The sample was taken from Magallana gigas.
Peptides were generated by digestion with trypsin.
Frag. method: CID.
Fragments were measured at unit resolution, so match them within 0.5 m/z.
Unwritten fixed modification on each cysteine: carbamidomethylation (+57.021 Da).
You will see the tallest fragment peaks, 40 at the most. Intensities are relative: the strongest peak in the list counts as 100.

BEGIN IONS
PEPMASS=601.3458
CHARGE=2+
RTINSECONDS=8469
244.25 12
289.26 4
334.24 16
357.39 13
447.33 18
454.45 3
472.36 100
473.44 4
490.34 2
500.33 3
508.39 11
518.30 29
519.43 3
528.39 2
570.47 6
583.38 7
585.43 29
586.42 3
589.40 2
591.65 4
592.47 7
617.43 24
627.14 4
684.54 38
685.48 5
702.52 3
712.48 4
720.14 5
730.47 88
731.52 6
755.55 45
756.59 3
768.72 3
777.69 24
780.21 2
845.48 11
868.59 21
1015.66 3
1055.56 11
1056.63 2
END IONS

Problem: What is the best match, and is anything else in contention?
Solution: DAFLAVLDPIK
Confidence: 99%

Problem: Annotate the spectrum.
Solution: y4 at 472.36, b7 at 730.47, y7 at 755.55, y6 at 684.54, y5 at 585.43, b5 at 518.30, b6 at 617.43, y8 at 868.59, b4 at 447.33, b3 at 334.24, y3 at 357.39, b10 at 1055.56, b8 at 845.48, y9(2+) at 508.39, precursor-H2O(2+) at 592.47, b7 isotope at 731.52, y6 isotope at 685.48, y4 isotope at 473.44, b7-H2O at 712.48, a7 at 702.52, b5 isotope at 519.43, b5-H2O at 500.33, y5 isotope at 586.42, y7 isotope at 756.59, y9 at 1015.66, y4-H2O at 454.45, a5 at 490.34, a6 at 589.40, b10 isotope at 1056.63